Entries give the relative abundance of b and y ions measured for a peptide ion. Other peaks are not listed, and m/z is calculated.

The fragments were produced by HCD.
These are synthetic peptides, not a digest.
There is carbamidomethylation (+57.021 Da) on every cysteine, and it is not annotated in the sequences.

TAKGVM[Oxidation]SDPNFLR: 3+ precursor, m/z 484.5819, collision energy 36
995.461 : 3 = y8
848.426 : 45 = y7
806.371 : 33 = b8
761.394 : 18 = y6
691.344 : 17 = b7
646.367 : 999 = y5
640.327 : 6 = y11++
604.312 : 32 = b6
549.314 : 262 = y4
457.277 : 171 = b5
435.271 : 158 = y3
358.208 : 50 = b4
346.176 : 3 = b7++
323.687 : 121 = y5++
302.660 : 36 = b6++
301.187 : 18 = b3
288.203 : 67 = y2
175.119 : 158 = y1
173.092 : 87 = b2

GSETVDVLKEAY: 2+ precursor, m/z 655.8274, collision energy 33
1129.573 : 124 = b11
1058.536 : 162 = b10
1037.551 : 92 = y9
936.504 : 185 = y8
837.435 : 456 = y7
722.408 : 113 = y6
688.315 : 75 = b7
623.340 : 291 = y5
510.256 : 655 = y4
375.151 : 171 = b4
274.103 : 89 = b3
253.118 : 153 = y2
182.081 : 999 = y1
145.061 : 128 = b2

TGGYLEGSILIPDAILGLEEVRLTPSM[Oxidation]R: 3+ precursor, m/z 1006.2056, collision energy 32
1500.794 : 44 = b15
1319.728 : 61 = y24++
1263.186 : 195 = y23++
1198.665 : 352 = y22++
1170.154 : 72 = y21++
1126.638 : 205 = y20++
1070.096 : 499 = y19++
1013.554 : 280 = y18++
991.509 : 129 = b10
975.540 : 52 = y8
957.012 : 999 = y17++
878.425 : 88 = b9
876.472 : 53 = y7
850.972 : 495 = y15++
765.341 : 107 = b8
758.911 : 33 = y13++
702.369 : 64 = y12++
678.309 : 60 = b7
621.288 : 219 = b6
607.287 : 38 = y5
552.795 : 27 = y9++
506.239 : 86 = y4
492.245 : 388 = b5
488.274 : 37 = y8++
379.161 : 690 = b4
216.098 : 584 = b3
175.119 : 294 = y1
159.076 : 118 = b2

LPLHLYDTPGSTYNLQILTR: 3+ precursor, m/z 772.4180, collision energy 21
1572.769 : 39 = b14
1458.726 : 75 = b13
1295.663 : 139 = b12
1265.685 : 76 = y11
1208.663 : 30 = y10
1194.615 : 127 = b11
1121.631 : 172 = y9
1107.583 : 150 = b10
1071.068 : 49 = b19++
1020.584 : 665 = y8
964.002 : 241 = b17++
953.509 : 600 = b8
907.460 : 241 = b16++
857.520 : 999 = y7
852.461 : 166 = b7
843.430 : 546 = b15++
786.888 : 441 = b14++
743.477 : 478 = y6
732.396 : 155 = y13++
729.867 : 255 = b13++
681.872 : 832 = y12++
648.335 : 284 = b12++
630.393 : 857 = y5
604.835 : 78 = y10++
597.811 : 191 = b11++
574.371 : 64 = b5
561.319 : 176 = y9++
554.295 : 181 = b10++
525.785 : 51 = b9++
510.795 : 245 = y8++
502.335 : 586 = y4
477.258 : 86 = b8++
461.287 : 47 = b4
429.264 : 40 = y7++
389.251 : 487 = y3
372.242 : 61 = y6++
276.167 : 499 = y2
175.119 : 222 = y1

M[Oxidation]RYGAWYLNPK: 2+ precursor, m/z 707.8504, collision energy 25
1171.535 : 619 = b9
1111.557 : 39 = y9
1057.492 : 258 = b8
948.494 : 18 = y8
944.408 : 154 = b7
891.472 : 13 = y7
820.435 : 26 = y6
781.345 : 111 = b6
634.798 : 24 = b10++
634.356 : 54 = y5
595.266 : 34 = b5
586.271 : 42 = b9++
529.250 : 70 = b8++
472.708 : 71 = b7++
471.293 : 53 = y4
358.208 : 187 = y3
304.144 : 18 = b2
244.166 : 999 = y2
147.113 : 67 = y1

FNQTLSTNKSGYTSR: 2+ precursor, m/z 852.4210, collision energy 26
1314.665 : 274 = y12
1213.617 : 620 = y11
1100.533 : 999 = y10
1034.526 : 157 = b9
1013.501 : 368 = y9
912.453 : 291 = y8
798.410 : 120 = y7
778.887 : 342 = y14++
721.865 : 605 = y13++
721.849 : 605 = b13++
671.325 : 117 = b12++
670.315 : 471 = y6
657.836 : 369 = y12++
604.309 : 121 = b5
583.283 : 151 = y5
491.225 : 389 = b4
390.177 : 161 = b3
363.199 : 151 = y3
262.151 : 136 = y2
262.119 : 166 = b2

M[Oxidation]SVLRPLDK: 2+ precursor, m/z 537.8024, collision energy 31
928.492 : 434 = b8
927.562 : 428 = y8
840.530 : 598 = y7
813.465 : 212 = b7
741.462 : 999 = y6
628.378 : 400 = y5
603.328 : 225 = b5
472.277 : 365 = y4
464.750 : 43 = b8++
464.285 : 111 = y8++
447.227 : 33 = b4
420.769 : 162 = y7++
375.224 : 41 = y3
371.235 : 25 = y6++
350.694 : 15 = b6++
334.143 : 488 = b3
262.140 : 335 = y2
235.075 : 427 = b2
147.113 : 488 = y1

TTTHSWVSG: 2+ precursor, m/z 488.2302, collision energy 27
900.421 : 14 = b8
874.405 : 13 = y8
813.389 : 483 = b7
773.358 : 38 = y7
714.321 : 394 = b6
672.310 : 7 = y6
528.241 : 108 = b5
450.714 : 98 = b8++
441.209 : 62 = b4
407.198 : 42 = b7++
387.182 : 24 = y7++
357.664 : 77 = b6++
262.140 : 37 = y3
203.103 : 56 = b2
163.071 : 999 = y2